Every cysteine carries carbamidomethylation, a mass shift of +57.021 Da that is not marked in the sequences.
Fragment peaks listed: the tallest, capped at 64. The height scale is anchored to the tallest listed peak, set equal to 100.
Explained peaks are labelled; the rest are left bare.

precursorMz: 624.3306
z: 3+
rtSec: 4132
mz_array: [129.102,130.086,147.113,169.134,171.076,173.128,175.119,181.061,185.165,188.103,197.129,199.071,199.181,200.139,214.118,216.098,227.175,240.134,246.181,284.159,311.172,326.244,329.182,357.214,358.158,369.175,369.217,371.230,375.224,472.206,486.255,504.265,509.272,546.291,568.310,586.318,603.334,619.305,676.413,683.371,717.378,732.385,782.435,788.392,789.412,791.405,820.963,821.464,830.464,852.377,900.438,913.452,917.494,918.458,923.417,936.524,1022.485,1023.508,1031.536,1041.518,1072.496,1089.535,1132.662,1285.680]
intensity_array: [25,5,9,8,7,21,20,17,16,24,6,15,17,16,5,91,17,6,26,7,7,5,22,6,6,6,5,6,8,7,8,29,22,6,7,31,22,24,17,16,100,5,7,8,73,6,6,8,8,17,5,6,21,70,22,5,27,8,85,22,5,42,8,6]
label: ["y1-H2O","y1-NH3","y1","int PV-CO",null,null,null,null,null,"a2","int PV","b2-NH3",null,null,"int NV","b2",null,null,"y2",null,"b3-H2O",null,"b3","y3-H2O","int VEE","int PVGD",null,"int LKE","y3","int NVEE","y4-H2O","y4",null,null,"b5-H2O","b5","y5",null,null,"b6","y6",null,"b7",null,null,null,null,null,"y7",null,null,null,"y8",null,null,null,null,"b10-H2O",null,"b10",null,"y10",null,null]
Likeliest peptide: NTLKEPVGDSINVEEVK [0.99]
Modifications: none; From protein: Proliferation marker protein Ki-67 (Mki67, E9PVX6); Taxon: Mus musculus; Observed mass: 1869.970 Da; Order not fixed by the main ion series: N1-T2, K4-E5, G8-D9
Apparently also in the isolation window: SQLEGLEESVR, 2+, precursor 623.81. Ions: 175.119 = y1, 619.305 = y5, 732.385 = y6, 789.412 = y7, 918.458 = y8, 1031.536 = y9

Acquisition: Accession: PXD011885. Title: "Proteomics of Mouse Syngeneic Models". Taxon: Mus musculus. Lysis in 100 mM sodium carbonate; 20,000 g pellet as membrane fraction solubilised in RIPA; FASP digestion with trypsin/LysC; nano-LC C18 EASY-Spray column on Q Exactive, label-free (LFQ). Sample conditions: strain: 4T1; tumor type: breast cancer; extract: membrane-enriched fraction. Proteolysis was carried out with trypsin. Data were collected with HCD fragmentation on Q Exactive.